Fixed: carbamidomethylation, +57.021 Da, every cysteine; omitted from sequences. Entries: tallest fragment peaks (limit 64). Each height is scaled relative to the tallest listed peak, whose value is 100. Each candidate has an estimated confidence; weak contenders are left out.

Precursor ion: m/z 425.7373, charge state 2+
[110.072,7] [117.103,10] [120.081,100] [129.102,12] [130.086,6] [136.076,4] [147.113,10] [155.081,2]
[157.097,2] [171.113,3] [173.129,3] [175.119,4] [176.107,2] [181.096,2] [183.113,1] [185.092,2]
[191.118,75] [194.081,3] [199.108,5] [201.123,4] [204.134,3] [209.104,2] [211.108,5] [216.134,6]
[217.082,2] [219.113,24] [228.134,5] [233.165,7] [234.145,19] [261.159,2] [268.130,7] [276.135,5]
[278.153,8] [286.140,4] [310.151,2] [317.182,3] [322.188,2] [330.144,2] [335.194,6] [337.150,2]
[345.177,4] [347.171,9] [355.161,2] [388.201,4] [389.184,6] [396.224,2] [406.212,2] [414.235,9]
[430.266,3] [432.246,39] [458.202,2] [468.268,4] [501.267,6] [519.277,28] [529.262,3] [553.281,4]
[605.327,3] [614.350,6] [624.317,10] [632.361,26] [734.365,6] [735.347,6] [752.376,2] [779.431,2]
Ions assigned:
m/z 147.113: y1
m/z 234.145: y2
m/z 335.194: y3
m/z 432.246: y4
m/z 519.277: y5
m/z 632.361: y6
m/z 779.431: y7
m/z 219.113: b2
m/z 129.102: y1-H2O
m/z 130.086: y1-NH3
m/z 216.134: y2-H2O
m/z 317.182: y3-H2O
m/z 414.235: y4-H2O
m/z 501.267: y5-H2O
m/z 614.350: y6-H2O
m/z 191.118: a2
m/z 157.097: int SP-CO
m/z 171.113: int PT-CO
m/z 173.129: int LS-CO
m/z 181.096: int PT-H2O
m/z 183.113: int LS-H2O
m/z 185.092: int SP
m/z 199.108: int PT
m/z 201.123: int LS
m/z 233.165: int FL-CO
m/z 261.159: int FL
m/z 268.130: int SPT-H2O
m/z 286.140: int SPT
m/z 120.081: imm(F)
First choice: AFLSPTSK - 0.99
Chemical formula: C39H63N9O12 | Monoisotopic mass: 849.4596 Da | Matched intensity: 75% | Cleavages seen: 7 of 7 | Taxon: Spodoptera frugiperda | Order not shown by the fragments: none

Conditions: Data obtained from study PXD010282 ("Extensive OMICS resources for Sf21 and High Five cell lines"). Species in the dataset: Spodoptera frugiperda and Trichoplusia ni. Sample conditions: strain: Sf21; material: cells; extract: tryptic peptides, high pH reversed-phase prefractionated; method: MaxQuant Andromeda peak list, HCD FTMS. Proteolysis: trypsin. Note that fragments of known charge are reported as if singly charged.